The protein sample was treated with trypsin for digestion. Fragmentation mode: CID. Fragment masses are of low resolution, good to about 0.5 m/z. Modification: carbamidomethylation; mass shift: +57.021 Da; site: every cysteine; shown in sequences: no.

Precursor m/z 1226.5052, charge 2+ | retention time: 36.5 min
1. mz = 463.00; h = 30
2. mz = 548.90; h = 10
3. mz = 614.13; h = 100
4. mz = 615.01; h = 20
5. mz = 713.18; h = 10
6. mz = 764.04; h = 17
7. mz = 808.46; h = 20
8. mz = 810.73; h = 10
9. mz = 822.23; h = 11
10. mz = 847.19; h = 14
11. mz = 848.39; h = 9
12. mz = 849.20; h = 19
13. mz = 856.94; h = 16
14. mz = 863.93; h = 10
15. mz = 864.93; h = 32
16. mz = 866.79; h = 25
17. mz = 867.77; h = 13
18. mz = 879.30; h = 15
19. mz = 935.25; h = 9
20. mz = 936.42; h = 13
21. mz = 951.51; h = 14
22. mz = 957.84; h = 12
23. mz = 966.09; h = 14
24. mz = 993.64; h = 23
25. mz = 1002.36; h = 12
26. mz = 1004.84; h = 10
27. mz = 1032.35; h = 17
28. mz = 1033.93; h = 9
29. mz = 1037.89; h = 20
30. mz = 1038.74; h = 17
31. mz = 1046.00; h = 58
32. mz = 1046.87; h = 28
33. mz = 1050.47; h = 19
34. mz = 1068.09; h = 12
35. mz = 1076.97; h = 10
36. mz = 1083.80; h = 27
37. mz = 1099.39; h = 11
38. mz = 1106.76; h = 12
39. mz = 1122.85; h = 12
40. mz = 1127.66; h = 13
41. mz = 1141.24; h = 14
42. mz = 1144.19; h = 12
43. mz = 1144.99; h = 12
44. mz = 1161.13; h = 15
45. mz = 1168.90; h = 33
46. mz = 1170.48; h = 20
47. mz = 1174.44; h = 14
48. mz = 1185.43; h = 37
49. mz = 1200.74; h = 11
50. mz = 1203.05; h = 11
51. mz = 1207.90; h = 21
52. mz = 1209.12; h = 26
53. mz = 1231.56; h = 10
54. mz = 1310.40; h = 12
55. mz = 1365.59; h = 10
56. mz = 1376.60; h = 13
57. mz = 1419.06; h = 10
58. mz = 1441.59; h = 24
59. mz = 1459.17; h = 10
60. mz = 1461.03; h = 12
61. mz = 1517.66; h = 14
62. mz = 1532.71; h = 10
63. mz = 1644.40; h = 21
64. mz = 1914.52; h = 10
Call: GGGGGYGGGGGYGGGGGGYGGQGGGGYGGQR
Confidence in the match: 90%
PTMs: none; Theoretical neutral mass: 2450.9973 Da; Explained intensity: 14%; Cleavages seen: 5 of 30; Measured neutral mass: 2450.996 Da
Annotation: 808.46: y(9), 993.64: y(11), 1050.47: y(12), 1002.36: y(25)++, 1141.24: y(28)++, 1032.35: y(12)-H2O, 879.30: b(12)-H2O, 936.42: y(10) or b(13)-H2O, 1441.59: y(17) or b(20)-H2O